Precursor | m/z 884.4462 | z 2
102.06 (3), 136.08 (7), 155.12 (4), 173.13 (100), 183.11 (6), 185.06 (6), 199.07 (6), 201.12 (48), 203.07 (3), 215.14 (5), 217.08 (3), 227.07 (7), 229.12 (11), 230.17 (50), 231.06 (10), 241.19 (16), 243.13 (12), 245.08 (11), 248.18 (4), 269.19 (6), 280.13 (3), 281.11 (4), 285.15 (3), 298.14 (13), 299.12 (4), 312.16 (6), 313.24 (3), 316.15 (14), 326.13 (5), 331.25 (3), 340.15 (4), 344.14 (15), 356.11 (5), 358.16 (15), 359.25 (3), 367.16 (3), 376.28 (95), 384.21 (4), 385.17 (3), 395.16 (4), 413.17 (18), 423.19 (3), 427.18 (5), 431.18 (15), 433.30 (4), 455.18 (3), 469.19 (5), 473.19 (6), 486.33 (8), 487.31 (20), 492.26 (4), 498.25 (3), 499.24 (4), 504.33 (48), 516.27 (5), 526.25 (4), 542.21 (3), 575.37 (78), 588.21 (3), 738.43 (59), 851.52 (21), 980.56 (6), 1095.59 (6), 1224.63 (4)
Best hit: SIDDLEDELYAQK(tmt)
Estimated probability: 99%
Elemental formula: C74[13C]4H123N16[15N]O29
Precursor error: +0.1 ppm
Matched intensity: 84%
Bonds covered: 11 of 12
Organism: Mus musculus
Measured neutral mass: 1766.878 Da
Stretches of unproven order: S1-I2
Fragment ions:
m/z 173.13: a2+
m/z 376.28: y1+
m/z 575.37: y3+
m/z 738.43: y4+
m/z 230.17: intact tag
m/z 504.33: y2+
m/z 201.12: b2+
m/z 851.52: y5+
m/z 487.31: y2-NH3+
m/z 413.17: b4-H2O+
m/z 344.14: internal IDD
m/z 431.18: b4+
m/z 358.16: internal DLE
m/z 316.15: b3+
m/z 298.14: b3-H2O+
m/z 243.13: internal LE
m/z 245.08: internal ED
m/z 229.12: internal ID
m/z 231.06: internal DD
m/z 486.33: y2-H2O+
m/z 136.08: immonium Y
m/z 227.07: internal ED-H2O
m/z 980.56: y6+
m/z 1095.59: y7+
m/z 183.11: b2-H2O+
m/z 473.19: internal DDLE
m/z 215.14: internal LE-CO
m/z 526.25: b5-H2O+
m/z 340.15: internal DLE-H2O
m/z 1224.63: y8+
m/z 217.08: internal ED-CO
m/z 203.07: internal DD-CO
m/z 359.25: y1-NH3+
m/z 102.06: immonium E

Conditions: Organism: Mus musculus. The sample: strain: C57BL/6 background; material: tibialis anterior muscle; health: mixed: healthy and Duchenne muscular dystrophy models; time: 16 weeks of age; multiplexed genotypes: wild type, mdx, mdx52 (3 mice each); fraction: IEF fraction 02. Protease used: trypsin. Fragmentation by HCD; spectra measured on Q Exactive.